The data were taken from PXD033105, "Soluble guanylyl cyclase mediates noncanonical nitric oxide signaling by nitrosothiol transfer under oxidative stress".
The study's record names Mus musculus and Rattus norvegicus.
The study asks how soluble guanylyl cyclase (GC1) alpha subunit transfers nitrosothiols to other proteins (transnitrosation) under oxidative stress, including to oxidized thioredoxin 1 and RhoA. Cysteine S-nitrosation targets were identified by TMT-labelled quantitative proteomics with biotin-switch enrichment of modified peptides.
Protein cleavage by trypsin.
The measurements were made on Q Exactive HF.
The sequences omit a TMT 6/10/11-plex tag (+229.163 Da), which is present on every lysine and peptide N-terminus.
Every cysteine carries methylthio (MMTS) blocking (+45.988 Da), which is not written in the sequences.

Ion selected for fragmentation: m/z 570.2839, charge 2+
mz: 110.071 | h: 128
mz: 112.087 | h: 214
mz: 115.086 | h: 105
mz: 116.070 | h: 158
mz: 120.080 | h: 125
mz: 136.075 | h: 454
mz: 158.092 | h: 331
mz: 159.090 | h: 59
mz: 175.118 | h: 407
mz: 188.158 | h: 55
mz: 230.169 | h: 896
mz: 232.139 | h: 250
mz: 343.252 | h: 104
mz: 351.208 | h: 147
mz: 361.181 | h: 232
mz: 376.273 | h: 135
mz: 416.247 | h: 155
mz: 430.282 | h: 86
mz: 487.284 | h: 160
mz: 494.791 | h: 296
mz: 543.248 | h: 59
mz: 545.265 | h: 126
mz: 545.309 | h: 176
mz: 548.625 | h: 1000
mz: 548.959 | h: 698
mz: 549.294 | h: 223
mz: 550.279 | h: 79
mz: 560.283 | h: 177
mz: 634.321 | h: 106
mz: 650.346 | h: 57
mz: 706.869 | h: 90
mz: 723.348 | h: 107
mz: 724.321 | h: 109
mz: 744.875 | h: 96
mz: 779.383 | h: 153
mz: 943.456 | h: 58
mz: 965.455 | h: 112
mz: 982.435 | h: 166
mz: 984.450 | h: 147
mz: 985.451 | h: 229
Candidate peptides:
1) WAYEGER: high, 95%
Modifications: only the fixed ones | Molecular formula: C49[13C]4H75N12[15N]O15 | Error: -6.8 ppm | Matched intensity: 39% | Cleavages seen: 5 of 6 | Species: Rattus norvegicus | Residues whose order the peaks leave open: G5-E6
Annotated peaks: 175.118 -> y1; 361.181 -> y3; 724.321 -> y6; 416.247 -> b1; 487.284 -> b2; 650.346 -> b3; 779.383 -> b4; 965.455 -> b6; 158.092 -> y1-NH3; 112.087 -> imm. R-NH3; 136.075 -> imm. Y; 159.090 -> imm. W; 230.169 -> intact tag